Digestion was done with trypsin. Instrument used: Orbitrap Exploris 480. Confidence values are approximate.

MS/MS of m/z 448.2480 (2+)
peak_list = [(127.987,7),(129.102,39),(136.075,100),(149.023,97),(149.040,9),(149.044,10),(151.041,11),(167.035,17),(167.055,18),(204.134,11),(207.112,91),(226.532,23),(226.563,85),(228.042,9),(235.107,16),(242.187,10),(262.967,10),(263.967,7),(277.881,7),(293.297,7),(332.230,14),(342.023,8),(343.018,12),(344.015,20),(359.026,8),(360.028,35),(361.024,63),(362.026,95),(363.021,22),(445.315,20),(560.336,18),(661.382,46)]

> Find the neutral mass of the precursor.
The expression (m/z − 1.00728) × 2 evaluates to 894.481 Da.

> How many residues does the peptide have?
8 amino acid residues.

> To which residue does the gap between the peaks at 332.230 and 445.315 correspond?
It works out to 113.085, which fits leucine or isoleucine (L/I) (residue mass 113.084).

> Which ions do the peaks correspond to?
y1-H2O at 129.102; imm(Y) at 136.075; y2 at 204.134; a2 at 207.112; b2 at 235.107; y3 at 332.230; y4 at 445.315; y5 at 560.336; y6 at 661.382

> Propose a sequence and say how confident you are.
AYTDLKGK - very strong

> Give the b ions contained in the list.
b2.

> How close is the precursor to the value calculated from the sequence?
Taking 448.2478 as the calculated m/z, the error equals +0.4 ppm.

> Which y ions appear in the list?
y2, y3, y4, y5 and y6.

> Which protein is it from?
Nucleoside-binding protein (SAMN02745226_00224, A0A1M7RVM2), residues 174 to 181.